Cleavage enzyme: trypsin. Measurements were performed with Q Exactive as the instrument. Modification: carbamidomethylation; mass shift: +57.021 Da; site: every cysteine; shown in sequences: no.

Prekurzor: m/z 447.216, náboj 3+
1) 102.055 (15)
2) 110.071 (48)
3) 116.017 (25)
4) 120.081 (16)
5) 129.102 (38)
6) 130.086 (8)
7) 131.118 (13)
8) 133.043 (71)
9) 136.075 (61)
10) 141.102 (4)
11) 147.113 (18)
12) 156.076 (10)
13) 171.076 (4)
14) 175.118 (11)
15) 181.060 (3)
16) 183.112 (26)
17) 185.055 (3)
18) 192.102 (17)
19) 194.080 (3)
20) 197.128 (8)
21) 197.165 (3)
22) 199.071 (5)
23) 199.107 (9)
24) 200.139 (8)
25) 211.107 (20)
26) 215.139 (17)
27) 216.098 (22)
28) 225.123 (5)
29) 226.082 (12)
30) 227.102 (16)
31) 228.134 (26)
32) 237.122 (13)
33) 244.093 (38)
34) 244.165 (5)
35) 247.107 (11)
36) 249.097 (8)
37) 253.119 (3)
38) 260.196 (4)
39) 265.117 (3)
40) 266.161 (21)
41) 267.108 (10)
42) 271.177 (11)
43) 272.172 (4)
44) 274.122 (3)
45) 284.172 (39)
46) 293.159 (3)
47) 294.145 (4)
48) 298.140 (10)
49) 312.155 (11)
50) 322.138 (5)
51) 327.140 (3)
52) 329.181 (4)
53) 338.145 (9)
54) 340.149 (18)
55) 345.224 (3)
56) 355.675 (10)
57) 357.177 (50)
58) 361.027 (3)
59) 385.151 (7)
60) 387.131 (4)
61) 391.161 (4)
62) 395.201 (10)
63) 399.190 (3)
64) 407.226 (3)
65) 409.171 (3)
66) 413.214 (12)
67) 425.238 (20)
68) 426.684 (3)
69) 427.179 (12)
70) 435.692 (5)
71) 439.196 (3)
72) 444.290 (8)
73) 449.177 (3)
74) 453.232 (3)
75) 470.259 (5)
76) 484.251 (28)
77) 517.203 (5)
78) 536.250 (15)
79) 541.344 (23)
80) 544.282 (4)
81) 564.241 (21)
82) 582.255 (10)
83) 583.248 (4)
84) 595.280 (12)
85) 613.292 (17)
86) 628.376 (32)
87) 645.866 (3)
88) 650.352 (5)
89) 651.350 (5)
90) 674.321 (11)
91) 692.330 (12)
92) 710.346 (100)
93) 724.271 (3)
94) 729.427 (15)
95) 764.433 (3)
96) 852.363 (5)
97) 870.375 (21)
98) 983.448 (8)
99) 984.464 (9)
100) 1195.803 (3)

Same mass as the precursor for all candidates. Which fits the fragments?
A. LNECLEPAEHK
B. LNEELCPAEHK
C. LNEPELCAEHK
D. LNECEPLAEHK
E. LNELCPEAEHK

Choice E (LNELCPEAEHK).

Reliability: very strong, 99%
Explained peaks: 147.113: y1, 284.172: y2, 413.214: y3, 484.251: y4, 613.292: y5, 710.346: y6, 355.675: y6++, 870.375: y7, 435.692: y7++, 228.134: b2, 357.177: b3, 470.259: b4, 129.102: y1-H2O, 130.086: y1-NH3, 266.161: y2-H2O, 395.201: y3-H2O, 595.280: y5-H2O, 692.330: y6-H2O, 852.363: y7-H2O, 426.684: y7-H2O++, 427.179: y7-NH3++, 211.107: b2-NH3, 340.149: b3-NH3, 453.232: b4-NH3, 200.139: a2, 329.181: a3, 298.140: internal PEA, 338.145: internal AEH, 387.131: internal CPE, 517.203: internal NELC, 564.241: internal PEAEH, 102.055: immonium E, 110.071: immonium H, 133.043: immonium C(cam)